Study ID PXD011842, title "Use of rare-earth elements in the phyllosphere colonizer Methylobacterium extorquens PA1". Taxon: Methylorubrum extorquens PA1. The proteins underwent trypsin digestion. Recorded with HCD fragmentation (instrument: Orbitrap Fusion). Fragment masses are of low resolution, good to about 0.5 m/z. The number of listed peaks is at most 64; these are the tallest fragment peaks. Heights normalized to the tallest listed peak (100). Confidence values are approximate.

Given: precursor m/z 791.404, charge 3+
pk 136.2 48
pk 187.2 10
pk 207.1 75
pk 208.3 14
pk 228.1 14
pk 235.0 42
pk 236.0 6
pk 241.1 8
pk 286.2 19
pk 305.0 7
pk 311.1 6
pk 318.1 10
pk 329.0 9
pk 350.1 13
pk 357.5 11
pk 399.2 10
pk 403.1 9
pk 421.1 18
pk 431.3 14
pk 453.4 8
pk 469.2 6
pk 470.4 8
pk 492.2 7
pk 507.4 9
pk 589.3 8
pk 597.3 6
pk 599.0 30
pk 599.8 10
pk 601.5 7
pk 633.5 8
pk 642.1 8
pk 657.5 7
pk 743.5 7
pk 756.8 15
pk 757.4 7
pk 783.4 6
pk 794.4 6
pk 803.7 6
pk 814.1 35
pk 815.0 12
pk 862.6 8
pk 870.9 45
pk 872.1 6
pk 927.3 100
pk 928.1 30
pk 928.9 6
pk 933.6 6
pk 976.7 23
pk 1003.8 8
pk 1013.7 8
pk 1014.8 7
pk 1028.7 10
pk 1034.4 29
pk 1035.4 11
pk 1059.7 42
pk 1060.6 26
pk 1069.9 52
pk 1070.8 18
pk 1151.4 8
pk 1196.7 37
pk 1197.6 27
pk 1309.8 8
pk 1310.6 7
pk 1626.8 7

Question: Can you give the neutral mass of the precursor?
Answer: Applying (m/z − 1.00728) × 3 yields 2371.190 Da.

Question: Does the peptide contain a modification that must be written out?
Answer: No, there is none to report.

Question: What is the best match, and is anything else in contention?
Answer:
#1 AYADVLIDAMIHGASNEALLER (prob. 99%)

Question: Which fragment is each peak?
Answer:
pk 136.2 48 [imm. Y]
pk 187.2 10 [unassigned]
pk 207.1 75 [a2]
pk 208.3 14 [unassigned]
pk 228.1 14 [unassigned]
pk 235.0 42 [b2]
pk 236.0 6 [unassigned]
pk 241.1 8 [unassigned]
pk 286.2 19 [y2-H2O]
pk 305.0 7 [unassigned]
pk 311.1 6 [unassigned]
pk 318.1 10 [unassigned]
pk 329.0 9 [unassigned]
pk 350.1 13 [unassigned]
pk 357.5 11 [unassigned]
pk 399.2 10 [y3-H2O]
pk 403.1 9 [b4-H2O]
pk 421.1 18 [b4]
pk 431.3 14 [b8²⁺ or y12-H2O³⁺]
pk 453.4 8 [unassigned]
pk 469.2 6 [unassigned]
pk 470.4 8 [unassigned]
pk 492.2 7 [a5]
pk 507.4 9 [unassigned]
pk 589.3 8 [unassigned]
pk 597.3 6 [unassigned]
pk 599.0 30 [y11²⁺]
pk 599.8 10 [unassigned]
pk 601.5 7 [y5]
pk 633.5 8 [b6]
pk 642.1 8 [unassigned]
pk 657.5 7 [b12²⁺]
pk 743.5 7 [unassigned]
pk 756.8 15 [y14²⁺]
pk 757.4 7 [unassigned]
pk 783.4 6 [unassigned]
pk 794.4 6 [unassigned]
pk 803.7 6 [unassigned]
pk 814.1 35 [y15²⁺]
pk 815.0 12 [unassigned]
pk 862.6 8 [unassigned]
pk 870.9 45 [y16²⁺]
pk 872.1 6 [unassigned]
pk 927.3 100 [y17²⁺]
pk 928.1 30 [unassigned]
pk 928.9 6 [unassigned]
pk 933.6 6 [unassigned]
pk 976.7 23 [y18²⁺]
pk 1003.8 8 [unassigned]
pk 1013.7 8 [unassigned]
pk 1014.8 7 [unassigned]
pk 1028.7 10 [unassigned]
pk 1034.4 29 [y19²⁺]
pk 1035.4 11 [unassigned]
pk 1059.7 42 [y10]
pk 1060.6 26 [y10 13C]
pk 1069.9 52 [y20²⁺]
pk 1070.8 18 [unassigned]
pk 1151.4 8 [y21²⁺]
pk 1196.7 37 [y11]
pk 1197.6 27 [y11 13C]
pk 1309.8 8 [y12]
pk 1310.6 7 [y12 13C]
pk 1626.8 7 [y15]